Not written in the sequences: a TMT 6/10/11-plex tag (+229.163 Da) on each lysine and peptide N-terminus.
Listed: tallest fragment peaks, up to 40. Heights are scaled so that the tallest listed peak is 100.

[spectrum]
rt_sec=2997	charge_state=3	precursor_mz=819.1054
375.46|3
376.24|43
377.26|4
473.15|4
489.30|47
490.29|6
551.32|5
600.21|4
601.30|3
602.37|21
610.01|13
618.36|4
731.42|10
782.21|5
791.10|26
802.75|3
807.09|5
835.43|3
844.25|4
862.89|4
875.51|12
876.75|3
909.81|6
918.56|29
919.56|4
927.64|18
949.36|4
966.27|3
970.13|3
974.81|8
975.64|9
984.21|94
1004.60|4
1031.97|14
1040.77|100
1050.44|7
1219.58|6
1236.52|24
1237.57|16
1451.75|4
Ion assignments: 376.24 y1 | 489.30 y2 | 602.37 y3 | 731.42 y4 | 875.51 y6 | 1004.60 y7 | 1219.58 y9 | 473.15 b3 | 835.43 b6 | 949.36 b7 | 1050.44 b8 | 1236.52 b10 | 1451.75 b12 | 791.10 b13^2 | 862.89 b15^2 | 927.64 b16^2 | 984.21 b17^2 | 1040.77 b18^2 | 918.56 b16-H2O^2 | 974.81 b17-H2O^2 | 610.01 b10-H2O^2 or y9^2 | 1031.97 b18-H2O^2 or b18-NH3^2 | 377.26 y1 isotope | 490.29 y2 isotope | 1237.57 b10 isotope
Proposed sequence: SGVTNFNTSVSQEGSEIIK
Confidence: 0.99
Formula: C100[13C]8H177N25[15N]2O37 | Matched intensity: 89% | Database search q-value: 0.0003 | From protein: Zinc finger protein 292 (ZNF292, O60281) | Organism: Homo sapiens

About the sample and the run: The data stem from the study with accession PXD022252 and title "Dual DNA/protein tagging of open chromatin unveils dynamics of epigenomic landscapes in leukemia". The sample was taken from Homo sapiens. Sample conditions: material: nuclear lysate; extract: streptavidin enrichment of biotin-tagged chromatin proteins. Proteins were digested with trypsin. Setup: LTQ Orbitrap, CID. MS2 resolution: low (0.5 m/z tolerance).